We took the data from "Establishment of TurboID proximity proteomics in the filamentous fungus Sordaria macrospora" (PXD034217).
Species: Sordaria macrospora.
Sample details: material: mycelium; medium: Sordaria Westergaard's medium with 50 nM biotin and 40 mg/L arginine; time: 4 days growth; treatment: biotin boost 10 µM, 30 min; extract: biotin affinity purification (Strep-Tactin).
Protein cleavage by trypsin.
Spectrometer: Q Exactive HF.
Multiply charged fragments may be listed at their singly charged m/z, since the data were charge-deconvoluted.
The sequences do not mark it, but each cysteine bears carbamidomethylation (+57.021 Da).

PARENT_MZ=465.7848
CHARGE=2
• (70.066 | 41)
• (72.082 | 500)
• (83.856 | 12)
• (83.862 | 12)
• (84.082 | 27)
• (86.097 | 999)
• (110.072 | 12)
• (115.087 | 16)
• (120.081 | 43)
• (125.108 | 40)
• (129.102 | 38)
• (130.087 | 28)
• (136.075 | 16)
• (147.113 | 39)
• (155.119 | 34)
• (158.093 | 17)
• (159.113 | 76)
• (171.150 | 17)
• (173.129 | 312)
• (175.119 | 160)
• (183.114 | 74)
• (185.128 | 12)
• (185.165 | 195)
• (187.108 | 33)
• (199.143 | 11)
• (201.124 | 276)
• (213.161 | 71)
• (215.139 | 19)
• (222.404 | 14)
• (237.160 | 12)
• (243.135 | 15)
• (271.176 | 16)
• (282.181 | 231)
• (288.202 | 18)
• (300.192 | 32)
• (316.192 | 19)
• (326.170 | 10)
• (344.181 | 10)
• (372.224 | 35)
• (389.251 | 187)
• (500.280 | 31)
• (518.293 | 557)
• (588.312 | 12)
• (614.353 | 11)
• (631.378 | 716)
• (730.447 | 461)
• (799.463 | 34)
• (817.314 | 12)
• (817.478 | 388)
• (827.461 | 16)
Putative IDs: {"LSVIETLR": 0.99}
Backbone bonds with an ion: 7 of 7
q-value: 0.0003
Residues whose order the peaks leave open: none
Fragment assignments:
ion	m/z
imm V	72.082
imm L/I	86.097
y1-17	158.093
int(SV-28)	159.113
a2	173.129
y1	175.119
b2-18	183.114
int(VI-28)	185.165
int(SV)	187.108
b2	201.124
int(VI)	213.161
int(TL)	215.139
int(IE)	243.135
y2-17	271.176
b3-18	282.181
y2	288.202
b3	300.192
y5^2	316.192
int(IET-18)	326.170
int(IET)	344.181
y3-17	372.224
y3	389.251
y4-18	500.280
y4	518.293
y5-17	614.353
y5	631.378
y6	730.447
y7-18	799.463
y7	817.478